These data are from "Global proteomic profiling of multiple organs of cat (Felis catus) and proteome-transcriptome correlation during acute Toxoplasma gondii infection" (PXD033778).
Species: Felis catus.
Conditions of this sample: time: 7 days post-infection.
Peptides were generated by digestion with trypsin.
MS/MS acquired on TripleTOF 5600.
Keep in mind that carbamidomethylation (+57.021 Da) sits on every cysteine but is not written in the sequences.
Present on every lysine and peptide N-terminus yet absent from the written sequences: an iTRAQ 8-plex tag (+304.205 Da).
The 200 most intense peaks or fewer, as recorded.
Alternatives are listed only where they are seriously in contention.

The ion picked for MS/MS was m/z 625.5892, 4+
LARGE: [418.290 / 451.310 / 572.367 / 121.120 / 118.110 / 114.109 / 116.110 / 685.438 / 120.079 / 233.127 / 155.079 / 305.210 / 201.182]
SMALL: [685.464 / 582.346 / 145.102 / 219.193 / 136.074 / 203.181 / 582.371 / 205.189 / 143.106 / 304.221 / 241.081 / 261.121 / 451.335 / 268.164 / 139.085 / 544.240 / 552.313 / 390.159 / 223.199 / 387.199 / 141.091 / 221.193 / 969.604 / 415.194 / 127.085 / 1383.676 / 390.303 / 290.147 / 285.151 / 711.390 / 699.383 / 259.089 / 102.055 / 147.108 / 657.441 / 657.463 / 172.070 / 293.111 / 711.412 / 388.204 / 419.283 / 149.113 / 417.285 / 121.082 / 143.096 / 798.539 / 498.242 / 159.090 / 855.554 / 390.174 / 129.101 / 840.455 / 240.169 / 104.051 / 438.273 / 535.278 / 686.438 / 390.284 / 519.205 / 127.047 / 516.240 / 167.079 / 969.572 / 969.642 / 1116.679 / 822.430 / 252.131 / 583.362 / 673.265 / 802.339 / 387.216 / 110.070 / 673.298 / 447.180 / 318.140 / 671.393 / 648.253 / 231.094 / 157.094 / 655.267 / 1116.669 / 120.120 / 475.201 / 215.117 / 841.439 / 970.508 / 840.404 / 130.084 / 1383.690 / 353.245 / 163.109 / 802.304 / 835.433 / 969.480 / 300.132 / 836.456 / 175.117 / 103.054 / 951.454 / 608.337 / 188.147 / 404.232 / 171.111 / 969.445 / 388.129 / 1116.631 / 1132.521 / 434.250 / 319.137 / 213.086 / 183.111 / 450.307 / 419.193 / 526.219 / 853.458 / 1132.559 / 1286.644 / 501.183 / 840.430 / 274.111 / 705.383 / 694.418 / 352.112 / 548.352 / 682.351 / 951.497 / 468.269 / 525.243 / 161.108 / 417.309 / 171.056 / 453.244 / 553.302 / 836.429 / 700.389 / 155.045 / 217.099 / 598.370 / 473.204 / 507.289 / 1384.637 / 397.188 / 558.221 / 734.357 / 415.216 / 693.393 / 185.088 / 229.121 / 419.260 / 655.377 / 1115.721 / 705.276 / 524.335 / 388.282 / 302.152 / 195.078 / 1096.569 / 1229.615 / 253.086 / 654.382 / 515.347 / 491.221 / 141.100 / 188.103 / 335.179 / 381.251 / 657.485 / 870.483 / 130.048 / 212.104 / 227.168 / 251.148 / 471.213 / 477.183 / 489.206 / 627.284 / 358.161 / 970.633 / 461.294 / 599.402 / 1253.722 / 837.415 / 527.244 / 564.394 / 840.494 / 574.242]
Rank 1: LPGLLGNFPGPYEEEMK
Probability correct: 99%
Error: -2.5 ppm; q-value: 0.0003; Precursor neutral mass: 2498.328 Da; Residues the ladder does not order: E15-M16
Fragment matches: 102.055 (imm(E)), 104.051 (imm(M)), 114.109 (tag reporter), 116.110 (tag reporter), 118.110 (tag reporter), 120.120 (tag reporter), 121.120 (tag reporter), 136.074 (imm(Y)), 268.164 (int. PGL), 302.152 (int. FPG), 305.210 (whole tag), 319.137 (int. GNF), 381.251 (int. PGLL), 390.303 (a1), 415.194 (int. PGPY), 418.290 (b1), 438.273 (int. PGLLG), 451.310 (y1), 515.347 (b2), 519.205 (int. PYEE), 544.240 (int. PGPYE), 552.313 (int. PGLLGN), 572.367 (b3), 648.253 (int. PYEEE), 657.463 (a4), 685.464 (b4), 693.393 (y3-H2O), 711.412 (y3), 798.539 (b5), 822.430 (y4-H2O), 840.455 (y4), 855.554 (b6), 969.480 (y5), 969.604 (b7), 1116.669 (b8), 1132.559 (y6), 1229.615 (y7), 1253.722 (b10-NH3), 1286.644 (y8), 1383.676 (y9)